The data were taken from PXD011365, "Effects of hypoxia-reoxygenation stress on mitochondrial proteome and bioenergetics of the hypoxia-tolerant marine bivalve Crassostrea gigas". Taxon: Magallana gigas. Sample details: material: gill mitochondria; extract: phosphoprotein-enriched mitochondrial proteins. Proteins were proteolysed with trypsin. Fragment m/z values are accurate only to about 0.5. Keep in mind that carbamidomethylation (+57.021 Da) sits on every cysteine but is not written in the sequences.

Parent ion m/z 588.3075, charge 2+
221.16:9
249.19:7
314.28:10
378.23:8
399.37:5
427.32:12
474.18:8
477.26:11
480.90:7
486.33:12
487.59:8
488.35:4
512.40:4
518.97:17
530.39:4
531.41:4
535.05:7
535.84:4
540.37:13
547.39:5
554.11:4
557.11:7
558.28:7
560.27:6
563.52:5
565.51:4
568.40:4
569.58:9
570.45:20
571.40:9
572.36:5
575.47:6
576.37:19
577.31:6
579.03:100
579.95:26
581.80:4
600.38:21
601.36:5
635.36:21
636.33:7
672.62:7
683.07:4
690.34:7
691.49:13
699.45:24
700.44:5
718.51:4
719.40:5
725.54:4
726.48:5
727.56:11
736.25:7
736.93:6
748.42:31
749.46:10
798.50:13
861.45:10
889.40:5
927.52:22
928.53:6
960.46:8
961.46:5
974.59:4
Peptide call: TFEVVNPANGK
Estimated confidence: 99%
Could also be: none found
Precursor mass error: +1.9 ppm | Backbone bonds with an ion: 5 of 10 | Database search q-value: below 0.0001 | Observed mass: 1174.600 Da
Identified fragments: precursor-H2O++ at 579.03; y7 at 699.45; y9 at 927.52; y6 at 600.38; b5 at 576.37; y8 at 798.50; y5 at 486.33; b4 at 477.26; a2 at 221.16; b3 at 378.23; b6 at 690.34; b2 at 249.19; b5 M+1 at 577.31; y9 M+1 at 928.53; y6 M+1 at 601.36; y7 M+1 at 700.44